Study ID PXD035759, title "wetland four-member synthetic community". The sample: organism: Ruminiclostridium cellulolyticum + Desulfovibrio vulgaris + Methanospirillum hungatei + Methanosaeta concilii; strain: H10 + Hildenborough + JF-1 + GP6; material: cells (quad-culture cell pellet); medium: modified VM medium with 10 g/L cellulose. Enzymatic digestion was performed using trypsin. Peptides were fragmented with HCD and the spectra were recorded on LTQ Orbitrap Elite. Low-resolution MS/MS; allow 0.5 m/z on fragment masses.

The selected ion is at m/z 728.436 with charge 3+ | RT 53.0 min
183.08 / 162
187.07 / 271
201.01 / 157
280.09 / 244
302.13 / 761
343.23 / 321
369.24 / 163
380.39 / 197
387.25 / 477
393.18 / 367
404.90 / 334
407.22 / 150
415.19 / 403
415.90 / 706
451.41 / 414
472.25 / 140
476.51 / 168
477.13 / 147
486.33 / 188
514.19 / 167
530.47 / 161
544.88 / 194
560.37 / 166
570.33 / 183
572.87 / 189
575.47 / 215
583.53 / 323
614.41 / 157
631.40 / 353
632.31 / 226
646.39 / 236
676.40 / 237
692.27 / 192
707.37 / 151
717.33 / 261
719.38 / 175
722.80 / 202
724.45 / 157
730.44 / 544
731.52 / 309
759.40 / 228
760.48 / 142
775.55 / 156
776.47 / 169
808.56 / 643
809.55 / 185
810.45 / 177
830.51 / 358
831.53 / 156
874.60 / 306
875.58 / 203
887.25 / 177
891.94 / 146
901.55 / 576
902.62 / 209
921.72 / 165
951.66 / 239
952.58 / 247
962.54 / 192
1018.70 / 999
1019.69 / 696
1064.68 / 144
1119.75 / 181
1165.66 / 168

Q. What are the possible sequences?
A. AAHLPGVLAAYTPLPVIGVPVK
ID confidence: very high, 99%

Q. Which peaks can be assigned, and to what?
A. 280.09: b3, 343.23: y3, 380.39: b8^2, 393.18: b4, 404.90: y8^2, 415.90: b9^2, 451.41: b10^2, 472.25: b5-18, 560.37: y11^2, 583.53: b12^2, 646.39: b7, 722.80: prec-18^3, 759.40: b8, 760.48: b8 13C, 808.56: y8, 809.55: y8 13C, 830.51: b9, 831.53: b9 13C, 887.25: y18-18^2, 901.55: b10, 902.62: b10 13C, 921.72: y9, 952.58: y19^2, 1018.70: y10, 1019.69: y10 13C, 1064.68: b11, 1119.75: y11, 1165.66: b12

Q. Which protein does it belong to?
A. N5-carboxyaminoimidazole ribonucleotide mutase (purE, B8I494, Ruminiclostridium cellulolyticum), residues 72 to 93.

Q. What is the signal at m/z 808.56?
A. Assignment for m/z 808.56: y8, i.e. the last 8 residues (PVIGVPVK), charge 1+.

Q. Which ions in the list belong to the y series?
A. y3, y8, y9, y10, y11 and y19.

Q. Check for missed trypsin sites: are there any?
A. No missed sites.